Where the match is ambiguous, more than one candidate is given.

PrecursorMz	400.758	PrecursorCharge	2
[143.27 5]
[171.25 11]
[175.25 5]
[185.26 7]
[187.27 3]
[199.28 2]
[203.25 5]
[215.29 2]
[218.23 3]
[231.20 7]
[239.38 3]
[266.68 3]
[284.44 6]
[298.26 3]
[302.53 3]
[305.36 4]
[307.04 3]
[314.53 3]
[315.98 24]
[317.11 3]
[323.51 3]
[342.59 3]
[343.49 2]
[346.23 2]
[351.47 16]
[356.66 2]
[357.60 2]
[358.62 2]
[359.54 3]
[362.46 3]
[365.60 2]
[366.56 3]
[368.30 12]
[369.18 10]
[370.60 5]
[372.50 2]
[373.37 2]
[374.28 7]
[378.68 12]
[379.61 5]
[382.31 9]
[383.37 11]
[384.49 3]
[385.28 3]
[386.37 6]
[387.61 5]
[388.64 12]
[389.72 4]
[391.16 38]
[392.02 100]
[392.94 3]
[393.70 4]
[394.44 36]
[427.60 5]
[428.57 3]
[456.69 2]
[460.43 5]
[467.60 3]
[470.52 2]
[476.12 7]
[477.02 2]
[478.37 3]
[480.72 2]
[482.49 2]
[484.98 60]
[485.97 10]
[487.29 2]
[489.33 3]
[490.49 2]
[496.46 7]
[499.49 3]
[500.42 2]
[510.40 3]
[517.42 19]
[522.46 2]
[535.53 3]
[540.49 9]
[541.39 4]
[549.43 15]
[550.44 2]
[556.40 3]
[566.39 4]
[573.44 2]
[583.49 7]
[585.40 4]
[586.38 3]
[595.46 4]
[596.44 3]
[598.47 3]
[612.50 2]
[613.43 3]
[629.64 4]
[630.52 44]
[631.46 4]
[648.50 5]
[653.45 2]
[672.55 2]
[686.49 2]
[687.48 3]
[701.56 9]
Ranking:
* VALGHGLK[+6.0201]: 0.99
Share of listed intensity explained: 32% | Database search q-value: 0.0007 | Neutral mass: 799.501 Da
Annotation: parent-H2O^2+ 392.02, y6 630.52, y6^2+ or b7-H2O^2+ 315.98, y5 517.42, y7^2+ 351.47, b2 171.25, y7 701.56, b7 648.50, y6 isotope 631.46, b5 478.37

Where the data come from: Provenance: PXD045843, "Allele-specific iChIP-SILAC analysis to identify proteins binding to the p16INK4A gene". Organism(s): Homo sapiens. Experimental condition: strain: HCT116; material: cells; treatment: anti-FLAG immunoprecipitation (iChIP of p16INK4A locus). Proteolysis was carried out with trypsin. Tandem mass spectra were obtained on LTQ Orbitrap Velos by means of CID fragmentation. Low-resolution MS/MS; allow 0.5 m/z on fragment masses.